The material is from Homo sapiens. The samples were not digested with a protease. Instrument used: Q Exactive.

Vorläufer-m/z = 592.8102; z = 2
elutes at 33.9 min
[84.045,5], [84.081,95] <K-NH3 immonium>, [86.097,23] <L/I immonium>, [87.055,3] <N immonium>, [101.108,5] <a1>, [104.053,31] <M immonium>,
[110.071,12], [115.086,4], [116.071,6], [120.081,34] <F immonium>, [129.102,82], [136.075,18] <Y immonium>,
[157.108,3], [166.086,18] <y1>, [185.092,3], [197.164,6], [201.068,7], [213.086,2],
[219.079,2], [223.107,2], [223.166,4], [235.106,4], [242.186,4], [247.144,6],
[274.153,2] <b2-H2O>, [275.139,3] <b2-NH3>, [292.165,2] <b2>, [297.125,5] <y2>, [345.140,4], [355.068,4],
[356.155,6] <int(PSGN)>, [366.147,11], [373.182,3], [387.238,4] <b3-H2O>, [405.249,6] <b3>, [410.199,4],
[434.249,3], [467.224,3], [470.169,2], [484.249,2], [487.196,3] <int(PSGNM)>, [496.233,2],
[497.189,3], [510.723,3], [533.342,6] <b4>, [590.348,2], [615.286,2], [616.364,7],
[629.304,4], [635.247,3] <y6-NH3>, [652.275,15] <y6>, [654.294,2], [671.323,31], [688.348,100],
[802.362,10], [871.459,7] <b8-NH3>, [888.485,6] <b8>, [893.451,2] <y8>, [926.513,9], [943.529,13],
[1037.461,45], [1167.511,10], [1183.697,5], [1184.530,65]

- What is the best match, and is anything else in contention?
  KYLKPSGNMF [confident]